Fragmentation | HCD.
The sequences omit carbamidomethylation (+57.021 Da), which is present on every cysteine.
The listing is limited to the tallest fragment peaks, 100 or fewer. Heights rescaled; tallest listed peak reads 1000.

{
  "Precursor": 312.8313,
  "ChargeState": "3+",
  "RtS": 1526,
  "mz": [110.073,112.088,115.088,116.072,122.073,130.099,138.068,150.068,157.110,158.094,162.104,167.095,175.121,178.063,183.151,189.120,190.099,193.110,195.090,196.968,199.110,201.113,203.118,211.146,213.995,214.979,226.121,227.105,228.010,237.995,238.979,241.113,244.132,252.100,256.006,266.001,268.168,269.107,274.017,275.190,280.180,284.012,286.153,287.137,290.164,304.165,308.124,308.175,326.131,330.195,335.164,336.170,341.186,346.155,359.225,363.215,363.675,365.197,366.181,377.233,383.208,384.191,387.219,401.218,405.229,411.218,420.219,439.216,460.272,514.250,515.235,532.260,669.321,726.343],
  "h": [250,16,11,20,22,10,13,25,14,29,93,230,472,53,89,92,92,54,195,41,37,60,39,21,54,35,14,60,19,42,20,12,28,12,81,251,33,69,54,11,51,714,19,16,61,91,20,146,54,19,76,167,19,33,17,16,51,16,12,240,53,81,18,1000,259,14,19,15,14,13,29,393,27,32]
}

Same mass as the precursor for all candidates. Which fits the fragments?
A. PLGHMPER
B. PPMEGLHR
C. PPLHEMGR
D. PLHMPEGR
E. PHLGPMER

A; PLGHMPER.

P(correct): 0.99
Peak assignments:
401.218: y3
175.121: y1
532.260: y4
405.229: b4
110.073: imm H
377.233: a4
167.095: internal GH-CO
195.090: internal GH
308.175: internal LGH
304.165: y2
183.151: a2
384.191: y3-NH3
335.164: y5^2+
227.105: internal PE
201.113: y3^2+
326.131: internal GHM
383.208: y3-H2O
363.675: y6^2+
203.118: b4^2+
199.110: internal PE-CO
268.168: b3
726.343: y6
158.094: y1-NH3
515.235: y4-NH3
669.321: y5
211.146: b2
286.153: y2-H2O
420.219: y7^2+
387.219: b4-H2O
112.088: imm R-NH3
287.137: y2-NH3
439.216: internal LGHM
157.110: y1-H2O
514.250: y4-H2O